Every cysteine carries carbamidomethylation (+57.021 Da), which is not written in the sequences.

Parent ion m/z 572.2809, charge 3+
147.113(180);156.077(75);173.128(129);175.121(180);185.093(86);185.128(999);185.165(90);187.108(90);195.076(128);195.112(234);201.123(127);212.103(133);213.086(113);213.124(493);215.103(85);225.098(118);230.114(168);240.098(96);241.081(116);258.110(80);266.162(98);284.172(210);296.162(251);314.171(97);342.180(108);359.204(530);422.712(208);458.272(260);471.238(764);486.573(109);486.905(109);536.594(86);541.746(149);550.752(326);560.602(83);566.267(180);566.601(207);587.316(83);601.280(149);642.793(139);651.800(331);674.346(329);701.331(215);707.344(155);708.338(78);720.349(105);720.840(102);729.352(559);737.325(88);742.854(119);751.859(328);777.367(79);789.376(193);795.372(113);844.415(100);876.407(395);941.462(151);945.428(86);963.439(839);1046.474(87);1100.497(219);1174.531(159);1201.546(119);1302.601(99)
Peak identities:
y1: 175.12
y3: 359.20
y4: 458.27
y5: 587.32
y6: 674.35
y7: 789.38
y8: 876.41
y9: 963.44
y10: 1100.50
y10++: 550.75
y11: 1201.55
y11++: 601.28
y12: 1302.60
y12++: 651.80
y13++: 701.33
y14++: 751.86
y15++: 795.37
b2: 213.12
b3: 314.17
y3-NH3: 342.18
y9-H2O: 945.43
y10-H2O++: 541.75
y12-H2O++: 642.79
y14-H2O++: 742.85
b2-H2O: 195.11
b3-H2O: 296.16
a2: 185.13
prec-NH3+++: 566.60
internal TV-CO: 173.13
internal PS: 185.09
internal TV: 201.12
internal HS: 225.10
Top hit: [+26.0157]-VSTVTTHSSDSEVPSR [favoured, 80%]

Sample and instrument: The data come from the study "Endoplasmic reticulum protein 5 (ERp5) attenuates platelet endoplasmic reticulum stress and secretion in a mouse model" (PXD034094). The sample was prepared from Mus musculus. The sample: genotype: wild type; material: platelet releasate; treatment: thrombin 0.5 U/ml; time: 5 min; sex: male. Digestion was done with trypsin. The peptide ions were fragmented by HCD; the mass spectrometer was Q Exactive HF.